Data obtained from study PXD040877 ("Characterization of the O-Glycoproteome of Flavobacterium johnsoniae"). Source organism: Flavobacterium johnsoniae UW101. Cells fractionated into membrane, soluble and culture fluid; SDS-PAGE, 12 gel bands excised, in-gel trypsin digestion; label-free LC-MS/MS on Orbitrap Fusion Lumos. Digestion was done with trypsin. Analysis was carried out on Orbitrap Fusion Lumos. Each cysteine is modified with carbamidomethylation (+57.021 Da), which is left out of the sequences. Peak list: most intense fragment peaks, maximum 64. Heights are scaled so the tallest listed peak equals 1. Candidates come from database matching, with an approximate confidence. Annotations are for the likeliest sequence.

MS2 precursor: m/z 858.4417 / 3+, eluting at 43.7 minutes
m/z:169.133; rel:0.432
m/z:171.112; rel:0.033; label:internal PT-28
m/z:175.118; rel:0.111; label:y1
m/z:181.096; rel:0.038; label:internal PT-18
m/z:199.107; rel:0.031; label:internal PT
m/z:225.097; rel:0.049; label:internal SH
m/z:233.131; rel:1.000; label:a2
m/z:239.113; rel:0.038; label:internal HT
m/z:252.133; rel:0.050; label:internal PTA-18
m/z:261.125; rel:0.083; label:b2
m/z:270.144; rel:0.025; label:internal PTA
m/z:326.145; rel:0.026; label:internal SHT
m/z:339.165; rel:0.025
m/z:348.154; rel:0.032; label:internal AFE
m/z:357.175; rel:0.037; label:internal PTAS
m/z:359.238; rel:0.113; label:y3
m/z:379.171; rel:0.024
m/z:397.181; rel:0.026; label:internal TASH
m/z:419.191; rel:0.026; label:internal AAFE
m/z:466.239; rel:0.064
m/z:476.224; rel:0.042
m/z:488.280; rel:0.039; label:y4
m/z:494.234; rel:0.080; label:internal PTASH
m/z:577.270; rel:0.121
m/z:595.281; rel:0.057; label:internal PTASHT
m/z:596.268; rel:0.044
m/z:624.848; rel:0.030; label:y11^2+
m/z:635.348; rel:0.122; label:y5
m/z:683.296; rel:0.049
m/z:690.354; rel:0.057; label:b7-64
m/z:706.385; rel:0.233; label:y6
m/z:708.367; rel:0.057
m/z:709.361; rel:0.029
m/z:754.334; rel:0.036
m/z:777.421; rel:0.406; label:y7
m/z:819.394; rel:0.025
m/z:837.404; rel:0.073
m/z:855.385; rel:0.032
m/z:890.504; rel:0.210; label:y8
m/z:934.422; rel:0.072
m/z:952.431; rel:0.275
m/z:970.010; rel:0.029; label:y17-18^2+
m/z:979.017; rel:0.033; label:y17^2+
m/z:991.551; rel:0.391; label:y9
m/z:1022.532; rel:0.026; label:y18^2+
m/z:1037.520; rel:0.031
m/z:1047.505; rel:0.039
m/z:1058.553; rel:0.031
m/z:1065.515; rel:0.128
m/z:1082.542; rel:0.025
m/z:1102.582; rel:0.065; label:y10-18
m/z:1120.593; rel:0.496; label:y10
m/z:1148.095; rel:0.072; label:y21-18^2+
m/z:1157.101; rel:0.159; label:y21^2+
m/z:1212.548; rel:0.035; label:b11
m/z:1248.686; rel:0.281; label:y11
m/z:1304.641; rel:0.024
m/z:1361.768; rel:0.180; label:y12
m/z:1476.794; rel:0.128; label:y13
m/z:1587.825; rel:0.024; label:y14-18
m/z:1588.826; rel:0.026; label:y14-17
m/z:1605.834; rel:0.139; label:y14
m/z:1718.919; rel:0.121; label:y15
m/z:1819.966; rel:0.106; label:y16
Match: M(ox)IPTASHTLEDIKETLAAFEAIR
Certainty: almost certain
Modifications: oxidation on M1
Elemental formula: C113H185N29O37S
Theoretical neutral mass: 2572.3207 Da
Error: -6.8 ppm
Matched intensity: 76%
Bond coverage: 18 of 22
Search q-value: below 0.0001
Protein: 8-amino-7-oxononanoate synthase (Fjoh_2419, A5FH75)
Organism: Flavobacterium johnsoniae
Neutral mass: 2572.303 Da